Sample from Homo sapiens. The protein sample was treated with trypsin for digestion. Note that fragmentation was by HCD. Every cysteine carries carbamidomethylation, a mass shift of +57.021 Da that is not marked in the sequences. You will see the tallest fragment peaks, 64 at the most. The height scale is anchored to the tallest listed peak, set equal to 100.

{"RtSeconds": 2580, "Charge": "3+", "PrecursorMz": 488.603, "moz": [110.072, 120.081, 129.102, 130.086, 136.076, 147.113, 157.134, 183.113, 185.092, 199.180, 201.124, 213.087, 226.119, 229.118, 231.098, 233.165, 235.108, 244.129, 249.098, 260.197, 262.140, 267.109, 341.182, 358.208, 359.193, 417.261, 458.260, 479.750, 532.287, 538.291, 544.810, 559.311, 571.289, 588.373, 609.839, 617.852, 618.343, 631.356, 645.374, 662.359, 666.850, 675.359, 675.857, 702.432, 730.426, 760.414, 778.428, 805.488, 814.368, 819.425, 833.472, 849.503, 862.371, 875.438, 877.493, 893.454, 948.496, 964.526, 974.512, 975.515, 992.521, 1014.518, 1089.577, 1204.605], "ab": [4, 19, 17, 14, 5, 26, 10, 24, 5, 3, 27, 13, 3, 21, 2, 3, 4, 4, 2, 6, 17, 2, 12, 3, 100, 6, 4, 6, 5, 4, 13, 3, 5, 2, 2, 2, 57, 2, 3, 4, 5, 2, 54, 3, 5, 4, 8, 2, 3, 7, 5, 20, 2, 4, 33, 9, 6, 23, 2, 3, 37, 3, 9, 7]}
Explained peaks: 120.081 = imm. F | 129.102 = y1-H2O | 130.086 = y1-NH3 | 136.076 = imm. Y | 147.113 = y1 | 185.092 = internal-PN(+0.98)-CO | 201.124 = a2 | 213.087 = internal-PN(+0.98) | 229.118 = b2 | 244.129 = y2-H2O | 262.140 = y2 | 341.182 = y3-H2O | 359.193 = y3 | 417.261 = internal-FLR | 458.260 = y4 | 479.750 = y8-NH3++ | 532.287 = internal-DFLR | 544.810 = y9++ | 559.311 = y5 | 618.343 = y10++ | 645.374 = b5 | 666.850 = y11-H2O++ | 675.857 = y11++ | 819.425 = y7
Candidate peptides:
- LDFLRPYTVPN(+0.98)K (very strong)
Molecular formula: C69H106N16O19
Theoretical neutral mass: 1462.7820 Da
Explained intensity: 61%
Source protein: Proteasome subunit beta type-7 (PSMB7, Q99436)
Residues: 226-237
Taxon: Homo sapiens
Residues the ladder does not order: L4-R5, P6-Y7